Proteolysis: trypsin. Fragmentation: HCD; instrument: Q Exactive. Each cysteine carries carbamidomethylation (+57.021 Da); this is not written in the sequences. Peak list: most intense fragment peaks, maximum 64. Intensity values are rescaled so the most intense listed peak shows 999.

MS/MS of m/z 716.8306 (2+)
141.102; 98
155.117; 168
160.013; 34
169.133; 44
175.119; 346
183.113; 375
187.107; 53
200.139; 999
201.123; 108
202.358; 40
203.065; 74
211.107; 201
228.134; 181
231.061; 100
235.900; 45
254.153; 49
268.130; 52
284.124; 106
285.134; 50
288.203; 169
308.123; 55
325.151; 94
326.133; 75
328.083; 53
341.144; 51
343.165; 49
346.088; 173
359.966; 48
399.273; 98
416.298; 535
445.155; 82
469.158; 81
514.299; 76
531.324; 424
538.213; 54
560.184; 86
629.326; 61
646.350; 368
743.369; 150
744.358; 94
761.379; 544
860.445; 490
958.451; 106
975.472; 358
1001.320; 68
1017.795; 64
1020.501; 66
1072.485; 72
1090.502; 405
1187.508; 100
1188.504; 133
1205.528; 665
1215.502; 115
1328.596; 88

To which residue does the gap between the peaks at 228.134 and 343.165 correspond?
That is a gap of 115.031, so it matches aspartate (D) (residue mass 115.027).

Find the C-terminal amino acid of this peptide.
R, arginine.

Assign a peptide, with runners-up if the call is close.
NLDDDVDDDKLR
P(correct): 0.99

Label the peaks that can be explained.
175.119,y1
200.139,a2
203.065,int(DD-28)
211.107,b2-17
228.134,b2
231.061,int(DD)
288.203,y2
325.151,b3-18
326.133,b3-17
343.165,b3
346.088,int(DDD)
399.273,y3-17
416.298,y3
445.155,int(DDDV)
514.299,y4-17
531.324,y4
629.326,y5-17
646.350,y5
743.369,y6-18
744.358,y6-17
761.379,y6
860.445,y7
958.451,y8-17
975.472,y8
1072.485,y9-18
1090.502,y9
1187.508,y10-18
1188.504,y10-17
1205.528,y10

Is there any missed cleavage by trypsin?
1, after K10.

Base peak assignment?
m/z 200.139 corresponds to a2, i.e. the first 2 residues (NL), charge 1+, minus CO.

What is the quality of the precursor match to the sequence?
The error is -0.8 ppm relative to the theoretical m/z of 716.8312.